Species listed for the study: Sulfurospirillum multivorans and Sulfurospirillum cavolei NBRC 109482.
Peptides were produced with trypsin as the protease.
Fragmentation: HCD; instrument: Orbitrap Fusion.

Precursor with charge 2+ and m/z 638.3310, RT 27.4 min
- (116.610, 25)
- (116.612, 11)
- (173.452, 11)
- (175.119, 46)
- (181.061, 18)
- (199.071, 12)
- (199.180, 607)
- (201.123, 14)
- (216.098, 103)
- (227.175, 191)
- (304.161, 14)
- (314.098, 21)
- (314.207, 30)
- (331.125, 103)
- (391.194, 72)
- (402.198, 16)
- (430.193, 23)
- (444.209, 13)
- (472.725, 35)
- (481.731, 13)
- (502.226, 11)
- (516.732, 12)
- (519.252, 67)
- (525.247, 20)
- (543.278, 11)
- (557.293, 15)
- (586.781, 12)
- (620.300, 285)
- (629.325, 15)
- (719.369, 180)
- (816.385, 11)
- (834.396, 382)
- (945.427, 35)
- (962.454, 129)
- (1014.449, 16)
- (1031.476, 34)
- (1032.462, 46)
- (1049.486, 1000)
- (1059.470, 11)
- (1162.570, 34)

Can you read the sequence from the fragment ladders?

Precursor m/z = 638.3310, charge = 2+, neutral mass = 1274.647 Da.

y series, C-terminal end first, starting from the mass of water plus a proton (19.018):
y1 175.119: +156.101 = R
y2 304.161: +129.042 = E
y3 391.194: +87.033 = S
y4 519.252: +128.058 = Q
y5 620.300: +101.048 = T
y6 719.369: +99.069 = V
y7 834.396: +115.027 = D
y8 962.454: +128.058 = Q
y9 1049.486: +87.032 = S
y10 1162.570: +113.084 = L/I
From the end of the y ladder to the whole peptide (MH+): 113.08 = L/I

Reading the b ions from the N-terminus, with a proton (1.007) as the start:
b2 227.175: +226.168 = a gap consistent with L/I + L/I
b3 314.207: +87.032 = S
b5 557.293: +243.086 = a gap, perhaps D + Q, or E + N, or G + W

matched_peptide = LISQDVTQSER; calculated_mass = 1274.647 Da. Telling L from I takes more than these masses.

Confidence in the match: firm, 99%
Fragment matches: 175.119: y1; 304.161: y2; 391.194: y3; 519.252: y4; 620.300: y5; 719.369: y6; 834.396: y7; 962.454: y8; 481.731: y8²⁺; 1049.486: y9; 525.247: y9²⁺; 1162.570: y10; 227.175: b2; 314.207: b3; 557.293: b5; 502.226: y4-NH3; 816.385: y7-H2O; 945.427: y8-NH3; 472.725: y8-H2O²⁺; 1031.476: y9-H2O; 1032.462: y9-NH3; 516.732: y9-NH3²⁺; 199.180: a2; 629.325: precursor-H2O²⁺; 201.123: internal IS; 216.098: internal SQ; 331.125: internal SQD; 430.193: internal SQDV; 444.209: internal ISQD